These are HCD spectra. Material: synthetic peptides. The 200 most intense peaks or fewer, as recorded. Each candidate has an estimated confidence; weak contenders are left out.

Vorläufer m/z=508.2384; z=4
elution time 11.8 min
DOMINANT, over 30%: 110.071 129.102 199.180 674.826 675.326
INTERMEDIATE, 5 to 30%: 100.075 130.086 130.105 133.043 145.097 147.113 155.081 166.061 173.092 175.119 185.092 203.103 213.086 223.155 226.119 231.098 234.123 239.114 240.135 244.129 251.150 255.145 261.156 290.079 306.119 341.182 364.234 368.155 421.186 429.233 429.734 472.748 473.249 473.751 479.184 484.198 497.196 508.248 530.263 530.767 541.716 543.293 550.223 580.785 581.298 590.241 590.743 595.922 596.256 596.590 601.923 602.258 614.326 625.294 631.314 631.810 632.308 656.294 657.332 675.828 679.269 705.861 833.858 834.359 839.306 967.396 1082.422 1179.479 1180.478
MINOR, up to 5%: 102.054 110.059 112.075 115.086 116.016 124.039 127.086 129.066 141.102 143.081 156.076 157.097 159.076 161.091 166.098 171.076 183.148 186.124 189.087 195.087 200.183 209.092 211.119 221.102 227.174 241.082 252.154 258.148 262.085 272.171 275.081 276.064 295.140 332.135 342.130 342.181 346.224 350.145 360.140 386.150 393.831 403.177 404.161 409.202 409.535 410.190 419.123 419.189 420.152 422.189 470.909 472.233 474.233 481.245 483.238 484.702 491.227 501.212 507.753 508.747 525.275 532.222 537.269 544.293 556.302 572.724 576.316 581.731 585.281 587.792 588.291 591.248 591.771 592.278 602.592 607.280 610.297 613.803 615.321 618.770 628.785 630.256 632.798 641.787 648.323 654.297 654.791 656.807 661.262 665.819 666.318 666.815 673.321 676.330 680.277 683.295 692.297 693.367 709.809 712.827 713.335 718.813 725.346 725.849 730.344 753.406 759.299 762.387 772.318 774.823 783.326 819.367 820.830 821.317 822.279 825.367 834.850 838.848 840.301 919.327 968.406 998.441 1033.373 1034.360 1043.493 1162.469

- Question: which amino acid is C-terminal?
  K (lysine).

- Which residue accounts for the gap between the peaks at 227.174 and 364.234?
  The spacing of 137.060 matches histidine (H), whose residue mass is 137.059.

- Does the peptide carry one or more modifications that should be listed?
  Yes. Mods: carbamidomethylation on C11 and carbamidomethylation on C14.

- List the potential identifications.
  IIHTEEKPDKC(cam)EEC(cam)NK
Posterior probability: 0.99

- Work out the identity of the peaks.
  102.054 [E immonium], 110.071 [H immonium], 129.102 [y1-H2O], 130.086 [y1-NH3], 130.105 [y1-H2O 13C], 133.043 [C(cam) immonium], 147.113 [y1], 199.180 [a2], 200.183 [a2 13C], 227.174 [b2], 244.129 [y2-NH3], 261.156 [y2], 341.182 [internal KPD], 342.130 [internal TEE-H2O], 346.224 [b3-H2O], 350.145 [internal HTE-H2O], 360.140 [internal TEE], 364.234 [b3], 368.155 [internal HTE], 393.831 [y9^3], 403.177 [y3-H2O], 404.161 [y3-NH3], 419.123 [internal C(cam)EE], 420.152 [y6^2], 421.186 [y3], 422.189 [y3 13C], 484.198 [y7^2], 484.702 [y7^2 13C], 497.196 [internal HTEE], 501.212 [internal PDKC(cam)], 532.222 [y4-H2O], 541.716 [y8^2], 550.223 [y4], 576.316 [b5-H2O], 581.731 [y9-NH3^2], 590.241 [y9^2], 590.743 [y9^2 13C], 591.248 [y9^2 13C2], 601.923 [y14^3], 602.258 [y14^3 13C], 602.592 [y14^3 13C2], 630.256 [internal PDKC(cam)E], 654.297 [y10^2], 661.262 [y5-H2O], 679.269 [y5], 680.277 [y5 13C], 709.809 [y11-H2O^2], 718.813 [y11^2], 759.299 [internal PDKC(cam)EE], 774.823 [y12-NH3^2], 783.326 [y12^2], 822.279 [y6-NH3], 833.858 [y13^2], 834.359 [y13^2 13C], 839.306 [y6], 967.396 [y7], 968.406 [y7 13C], 1082.422 [y8], 1179.479 [y9], 1180.478 [y9 13C]

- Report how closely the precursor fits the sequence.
  The error is 0.0 ppm, given a calculated m/z of 508.2384.

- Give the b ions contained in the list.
  b2 and b3.

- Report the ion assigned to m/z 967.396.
  The annotation at m/z 967.396 is y7, which stands for the last 7 residues (KCEECNK), charge 1+.